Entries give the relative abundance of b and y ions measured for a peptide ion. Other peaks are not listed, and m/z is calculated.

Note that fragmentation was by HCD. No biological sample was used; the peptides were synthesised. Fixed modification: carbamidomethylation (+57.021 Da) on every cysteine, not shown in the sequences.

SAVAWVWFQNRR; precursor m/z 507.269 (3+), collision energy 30
- 159.076/18 <b2+>
- 175.119/3 <y1+>
- 258.145/7 <b3+>
- 329.182/2 <b4+>
- 360.699/2 <y5++>
- 453.738/9 <y6++>
- 503.272/19 <y7++>
- 596.312/55 <y8++>
- 631.831/100 <y9++>
- 681.365/79 <y10++>
- 716.883/6 <y11++>
- 906.469/2 <y6+>

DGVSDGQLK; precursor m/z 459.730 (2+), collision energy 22
- 147.113/3 <y1+>
- 173.056/7 <b2+>
- 260.197/2 <y2+>
- 272.124/19 <b3+>
- 324.172/2 <y6++>
- 359.156/3 <b4+>
- 373.706/8 <y7++>
- 445.277/7 <y4+>
- 560.304/12 <y5+>
- 647.336/100 <y6+>
- 746.404/5 <y7+>

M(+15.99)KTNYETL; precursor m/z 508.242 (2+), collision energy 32
- 132.102/58 <y1+>
- 233.150/100 <y2+>
- 276.138/21 <b2+>
- 327.649/4 <b5++>
- 377.185/9 <b3+>
- 392.171/8 <b6++>
- 442.695/7 <b7++>
- 491.228/19 <b4+>
- 654.292/28 <b5+>
- 783.334/38 <b6+>
- 884.382/12 <b7+>

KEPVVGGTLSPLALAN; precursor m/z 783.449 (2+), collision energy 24
- 133.061/19 <y1+>
- 204.098/42 <y2+>
- 258.145/5 <b2+>
- 317.182/28 <y3+>
- 388.219/13 <y4+>
- 454.266/16 <b4+>
- 484.774/1 <b10++>
- 533.301/6 <b11++>
- 553.334/27 <b5+>
- 589.843/15 <b12++>
- 598.356/31 <y6+>
- 610.356/5 <b6+>
- 625.361/96 <b13++>
- 667.377/4 <b7+>
- 681.903/100 <b14++>
- 685.388/12 <y7+>
- 717.422/92 <b15++>
- 768.425/4 <b8+>
- 798.472/2 <y8+>
- 881.509/17 <b9+>
- 956.541/1 <y10+>
- 968.541/28 <b10+>
- 1013.563/6 <y11+>
- 1112.631/4 <y12+>
- 1178.678/15 <b12+>
- 1249.715/32 <b13+>
- 1308.752/3 <y14+>
- 1362.799/14 <b14+>

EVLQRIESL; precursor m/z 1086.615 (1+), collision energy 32
- 229.118/19 <b2+>
- 342.202/12 <b3+>
- 470.261/16 <b4+>
- 617.362/13 <y5+>
- 626.362/53 <b5+>
- 739.446/14 <b6+>
- 868.489/100 <b7+>
- 955.521/33 <b8+>
- 957.573/55 <y8+>

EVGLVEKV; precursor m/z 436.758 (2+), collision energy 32
- 118.086/10 <y1+>
- 229.118/30 <b2+>
- 237.650/3 <y4++>
- 246.181/100 <y2+>
- 286.140/8 <b3+>
- 294.192/4 <y5++>
- 372.237/1 <y7++>
- 375.224/59 <y3+>
- 399.224/18 <b4+>
- 474.292/84 <y4+>
- 498.292/1 <b5+>
- 587.376/7 <y5+>
- 644.398/57 <y6+>
- 743.466/3 <y7+>

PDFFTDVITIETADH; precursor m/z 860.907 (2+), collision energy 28
- 156.077/100 <y1+>
- 213.087/80 <b2+>
- 271.104/22 <y2+>
- 342.141/18 <y3+>
- 360.155/86 <b3+>
- 443.188/36 <y4+>
- 507.224/34 <b4+>
- 572.231/50 <y5+>
- 608.271/31 <b5+>
- 685.315/18 <y6+>
- 723.298/54 <b6+>
- 786.363/76 <y7+>
- 822.367/48 <b7+>
- 899.447/100 <y8+>
- 935.451/34 <b8+>
- 998.515/32 <y9+>
- 1113.542/53 <y10+>
- 1214.590/89 <y11+>
- 1361.658/32 <y12+>

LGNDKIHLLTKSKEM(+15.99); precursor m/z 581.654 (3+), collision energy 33
- 166.053/64 <y1+>
- 171.113/33 <b2+>
- 285.156/8 <b3+>
- 295.096/10 <y2+>
- 319.663/7 <y5++>
- 370.186/11 <y6++>
- 389.714/57 <b7++>
- 400.183/16 <b4+>
- 423.191/15 <y3+>
- 426.728/21 <y7++>
- 446.256/59 <b8++>
- 483.270/26 <y8++>
- 502.798/13 <b9++>
- 510.223/49 <y4+>
- 528.278/18 <b5+>
- 551.800/23 <y9++>
- 553.322/5 <b10++>
- 608.342/21 <y10++>
- 617.369/7 <b11++>
- 638.318/36 <y5+>
- 641.362/13 <b6+>
- 660.885/5 <b12++>
- 672.389/25 <y11++>
- 724.933/8 <b13++>
- 729.903/28 <y12++>
- 739.365/84 <y6+>
- 778.421/62 <b7+>
- 786.924/39 <y13++>
- 789.454/16 <b14++>
- 815.435/100 <y14++>
- 852.450/59 <y7+>
- 891.505/20 <b8+>
- 965.534/25 <y8+>
- 1102.593/20 <y9+>

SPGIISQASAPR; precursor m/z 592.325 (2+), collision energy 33
- 175.119/10 <y1+>
- 185.092/17 <b2+>
- 242.114/64 <b3+>
- 272.172/12 <y2+>
- 315.172/2 <y6++>
- 343.209/3 <y3+>
- 355.198/31 <b4+>
- 430.241/11 <y4+>
- 468.282/9 <b5+>
- 501.278/22 <y5+>
- 548.809/18 <y11++>
- 555.314/2 <b6+>
- 629.337/33 <y6+>
- 716.369/95 <y7+>
- 829.453/100 <y8+>
- 942.537/9 <y9+>
- 999.558/30 <y10+>

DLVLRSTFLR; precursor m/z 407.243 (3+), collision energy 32
- 175.119/14 <y1+>
- 229.118/9 <b2+>
- 288.203/2 <y2+>
- 390.230/5 <y6++>
- 435.271/3 <y3+>
- 446.772/44 <y7++>
- 496.306/100 <y8++>
- 536.319/2 <y4+>
- 552.848/3 <y9++>
- 623.351/10 <y5+>

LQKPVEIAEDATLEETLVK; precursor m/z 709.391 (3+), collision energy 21
- 147.113/36 <y1+>
- 242.150/27 <b2+>
- 246.181/9 <y2+>
- 404.750/18 <b7++>
- 440.269/27 <b8++>
- 460.313/9 <y4+>
- 466.769/9 <y8++>
- 504.790/27 <b9++>
- 562.303/55 <b10++>
- 589.356/18 <y5+>
- 597.822/36 <b11++>
- 624.322/18 <y11++>
- 648.346/36 <b12++>
- 695.409/18 <b6+>
- 704.888/9 <b13++>
- 718.398/100 <y6+>
- 808.493/18 <b7+>
- 831.482/64 <y7+>
- 932.530/91 <y8+>
- 943.012/9 <y17++>
- 990.530/9 <b18++>
- 1003.567/27 <y9+>
- 1118.594/36 <y10+>
- 1194.636/9 <b11+>
- 1247.637/18 <y11+>

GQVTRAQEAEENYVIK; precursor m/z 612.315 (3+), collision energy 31
- 147.113/11 <y1+>
- 186.087/48 <b2+>
- 260.197/14 <y2+>
- 285.156/5 <b3+>
- 359.265/5 <y3+>
- 435.725/2 <b8++>
- 471.244/2 <b9++>
- 522.329/3 <y4+>
- 542.305/2 <b5+>
- 613.342/2 <b6+>
- 636.372/6 <y5+>
- 725.370/5 <y12++>
- 738.839/2 <b13++>
- 741.400/5 <b7+>
- 765.414/13 <y6+>
- 775.894/55 <y13++>
- 825.428/100 <y14++>
- 870.443/6 <b8+>
- 894.457/15 <y7+>
- 941.480/3 <b9+>
- 965.494/10 <y8+>
- 1094.536/5 <y9+>